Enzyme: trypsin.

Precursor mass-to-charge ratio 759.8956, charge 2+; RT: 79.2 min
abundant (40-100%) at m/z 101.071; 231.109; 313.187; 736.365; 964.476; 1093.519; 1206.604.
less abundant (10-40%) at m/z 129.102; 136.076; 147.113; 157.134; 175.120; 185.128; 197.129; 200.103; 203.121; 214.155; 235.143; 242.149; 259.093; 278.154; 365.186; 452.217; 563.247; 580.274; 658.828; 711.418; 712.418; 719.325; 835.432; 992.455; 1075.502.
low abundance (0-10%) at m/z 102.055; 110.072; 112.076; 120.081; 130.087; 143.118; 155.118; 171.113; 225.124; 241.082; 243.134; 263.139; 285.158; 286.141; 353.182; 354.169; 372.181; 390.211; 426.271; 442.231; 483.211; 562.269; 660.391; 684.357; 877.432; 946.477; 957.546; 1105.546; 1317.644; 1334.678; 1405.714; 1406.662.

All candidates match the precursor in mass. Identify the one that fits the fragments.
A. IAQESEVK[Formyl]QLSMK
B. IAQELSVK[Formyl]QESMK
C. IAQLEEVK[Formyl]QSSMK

IAQLEEVK[Formyl]QSSMK, option C. Count of matched b and y ions: 9 for A, 11 for B and 14 for C.

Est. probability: 90%
Peak annotations: 147.113 (y1) | 278.154 (y2) | 365.186 (y3) | 452.217 (y4) | 580.274 (y5) | 736.365 (y6) | 835.432 (y7) | 964.476 (y8) | 1093.519 (y9) | 1206.604 (y10) | 185.128 (b2) | 313.187 (b3) | 426.271 (b4) | 684.357 (b6) | 129.102 (y1-H2O) | 130.087 (y1-NH3) | 562.269 (y5-H2O) | 563.247 (y5-NH3) | 1075.502 (y9-H2O) | 1317.644 (y11-NH3) | 658.828 (y11-H2O++) | 157.134 (a2) | 200.103 (AQ internal) | 214.155 (QL-CO internal) | 225.124 (LE-H2O internal) | 241.082 (EE-H2O internal) | 242.149 (QL internal) | 243.134 (LE internal) | 259.093 (EE internal) | 285.158 (K[Formyl]Q internal) | 442.231 (AQLE internal) | 101.071 (imm(Q)) | 102.055 (imm(E))